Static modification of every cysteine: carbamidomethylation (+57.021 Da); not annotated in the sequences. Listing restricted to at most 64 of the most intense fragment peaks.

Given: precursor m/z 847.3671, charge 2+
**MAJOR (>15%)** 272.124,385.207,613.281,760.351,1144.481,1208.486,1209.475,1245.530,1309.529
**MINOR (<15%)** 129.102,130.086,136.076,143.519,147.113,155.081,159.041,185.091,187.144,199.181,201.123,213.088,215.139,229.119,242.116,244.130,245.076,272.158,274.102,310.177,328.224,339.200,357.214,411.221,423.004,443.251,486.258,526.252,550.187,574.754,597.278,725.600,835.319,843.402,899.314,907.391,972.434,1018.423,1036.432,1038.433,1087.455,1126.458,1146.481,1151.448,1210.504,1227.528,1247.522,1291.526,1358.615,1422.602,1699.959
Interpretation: [+43.0058]-DIITGDEM[+15.9949]FSDTYK
Certainty: 0.85
PTMs: carbamylation on the N-terminus and oxidation on M8 | Formula: C72H108N16O29S | Explained intensity: 85% | Backbone bonds with an ion: 13 of 13 | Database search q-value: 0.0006 | Observed mass: 1692.720 Da | Residues whose order the peaks leave open: none
Annotation: {"129.102": "y1-H2O", "130.086": "y1-NH3", "136.076": "imm. Y", "147.113": "y1", "159.041": "b1", "187.144": "internal-IT-CO", "215.139": "internal-IT", "244.130": "a2", "245.076": "internal-DE", "272.124": "b2", "274.102": "internal-TGD", "310.177": "y2", "328.224": "internal-IIT", "357.214": "a3", "385.207": "b3", "411.221": "y3", "486.258": "b4", "526.252": "y4", "613.281": "y5", "760.351": "y6", "907.391": "y7", "972.434": "y8-CH4SO", "1018.423": "y8-H2O", "1036.432": "y8", "1087.455": "y9-CH4SO", "1144.481": "y10-CH4SO", "1151.448": "y9", "1208.486": "y10", "1245.530": "y11-CH4SO", "1291.526": "y11-H2O", "1309.529": "y11", "1358.615": "y12-CH4SO", "1422.602": "y12"}

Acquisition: The study covers Spodoptera frugiperda and Trichoplusia ni. Sample details: strain: High Five; material: cells; extract: tryptic peptides, high pH reversed-phase prefractionated; method: MaxQuant Andromeda peak list, HCD FTMS. Digestion of the proteins employed trypsin. Fragments with a clear isotope pattern were recalculated as singly charged ions.